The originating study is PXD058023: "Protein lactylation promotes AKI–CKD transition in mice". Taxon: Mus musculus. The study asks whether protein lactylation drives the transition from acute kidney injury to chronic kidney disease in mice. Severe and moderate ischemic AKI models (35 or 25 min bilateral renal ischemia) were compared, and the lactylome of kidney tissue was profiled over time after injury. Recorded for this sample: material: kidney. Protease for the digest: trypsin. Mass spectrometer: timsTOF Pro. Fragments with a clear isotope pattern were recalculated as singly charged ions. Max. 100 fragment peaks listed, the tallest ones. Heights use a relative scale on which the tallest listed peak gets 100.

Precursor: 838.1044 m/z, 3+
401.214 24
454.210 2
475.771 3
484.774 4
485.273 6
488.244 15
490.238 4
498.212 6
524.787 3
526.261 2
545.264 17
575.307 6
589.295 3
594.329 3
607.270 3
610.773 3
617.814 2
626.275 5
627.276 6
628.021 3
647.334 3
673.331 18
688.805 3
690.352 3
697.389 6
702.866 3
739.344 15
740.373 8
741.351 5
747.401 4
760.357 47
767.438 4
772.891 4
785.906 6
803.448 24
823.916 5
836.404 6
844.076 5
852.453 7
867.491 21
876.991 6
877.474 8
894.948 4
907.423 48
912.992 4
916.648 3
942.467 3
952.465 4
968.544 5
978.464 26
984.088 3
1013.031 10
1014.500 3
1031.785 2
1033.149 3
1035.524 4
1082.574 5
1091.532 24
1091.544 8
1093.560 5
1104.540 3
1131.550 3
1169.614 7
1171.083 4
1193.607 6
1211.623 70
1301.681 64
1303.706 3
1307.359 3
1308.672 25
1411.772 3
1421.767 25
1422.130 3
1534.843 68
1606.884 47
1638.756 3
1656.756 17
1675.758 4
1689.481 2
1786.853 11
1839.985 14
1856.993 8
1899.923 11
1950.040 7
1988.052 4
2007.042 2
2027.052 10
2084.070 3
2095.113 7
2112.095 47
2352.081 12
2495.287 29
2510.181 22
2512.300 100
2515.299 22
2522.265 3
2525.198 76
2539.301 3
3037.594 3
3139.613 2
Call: HTSSLK(+114.04)VTNEPILAFSQGSPER
Certainty: probable
Also possible: none
Mods: a diglycine remnant of ubiquitin on K6; Chemical formula: C108H174N32O37; Calculated mass: 2511.2718 Da; Matched intensity: 45%; Bond coverage: 13 of 21; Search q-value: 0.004; Protein: Delta-1-pyrroline-5-carboxylate dehydrogenase, mitochondrial (Aldh4a1, Q8CHT0); Location: 25-46; Observed mass: 2511.291 Da; Order not shown by the fragments: H1-L5, K6-T8, P20-R22
Marked peaks: b10 1211.62, b13 1534.84, y12 1301.68, y8 907.42, y7 760.36, b19 2112.10, y9 978.46, b11 1308.67, y3 401.21, b14++ 803.45, y6 673.33, y5 545.26, y4 488.24, b16 1839.99, b18++ 1013.03, y10 1091.54, b17-H2O 1950.04, b10-H2O 1193.61, b9 1082.57, y14++ 772.89, a19 2084.07, b12-NH3++ 702.87, b18-H2O 2007.04, y8++ 454.21, b5 526.26